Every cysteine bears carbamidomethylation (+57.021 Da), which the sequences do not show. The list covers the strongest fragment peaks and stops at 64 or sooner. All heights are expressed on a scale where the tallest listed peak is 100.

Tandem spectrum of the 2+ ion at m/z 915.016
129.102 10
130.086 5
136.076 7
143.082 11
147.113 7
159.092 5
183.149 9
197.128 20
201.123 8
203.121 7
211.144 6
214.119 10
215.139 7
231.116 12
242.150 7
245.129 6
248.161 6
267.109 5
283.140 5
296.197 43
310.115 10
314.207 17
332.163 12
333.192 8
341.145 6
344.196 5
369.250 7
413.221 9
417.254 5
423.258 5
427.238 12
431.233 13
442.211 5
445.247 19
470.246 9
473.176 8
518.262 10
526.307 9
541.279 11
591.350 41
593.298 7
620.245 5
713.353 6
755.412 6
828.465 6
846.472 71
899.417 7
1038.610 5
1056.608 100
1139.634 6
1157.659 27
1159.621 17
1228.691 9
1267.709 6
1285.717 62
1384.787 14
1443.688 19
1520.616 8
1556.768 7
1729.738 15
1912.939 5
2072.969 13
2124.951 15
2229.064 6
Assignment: ITVMVGATPLPGTPFVTK, probability 0.99
Formula: C85H141N19O23S
Matched intensity: 68%
Protein: Calponin-homology (CH) domain-containing protein (NEMVEDRAFT_v1g240553, A7RTE6)
Precursor neutral mass: 1828.017 Da
Stretches of unproven order: I1-T2, P9-L10, P11-T13, P14-V16
Fragment annotation: {"129.102": "y1-H2O", "130.086": "y1-NH3", "147.113": "y1", "183.149": "internal PL-CO", "197.128": "b2-H2O", "201.123": "internal TV", "203.121": "internal VM-CO", "211.144": "internal PL", "215.139": "b2", "231.116": "internal VM", "245.129": "internal PF", "248.161": "y2", "296.197": "b3-H2O", "314.207": "b3", "332.163": "internal TVM", "344.196": "internal PFV", "417.254": "a4", "427.238": "b4-H2O", "431.233": "internal TVMV", "445.247": "b4", "526.307": "b5-H2O", "591.350": "y5", "755.412": "b8-H2O", "828.465": "y8-H2O", "846.472": "y8", "1038.610": "y10-H2O", "1056.608": "y10", "1139.634": "y11-H2O", "1157.659": "y11", "1228.691": "y12", "1267.709": "y13-H2O", "1285.717": "y13", "1384.787": "y14"}

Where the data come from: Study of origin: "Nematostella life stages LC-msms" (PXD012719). Sample organism: Nematostella vectensis. Protein digestion was performed with trypsin. Data were collected on Q Exactive. Fragment m/z values are singly charged equivalents where a charge could be assigned, and as recorded otherwise.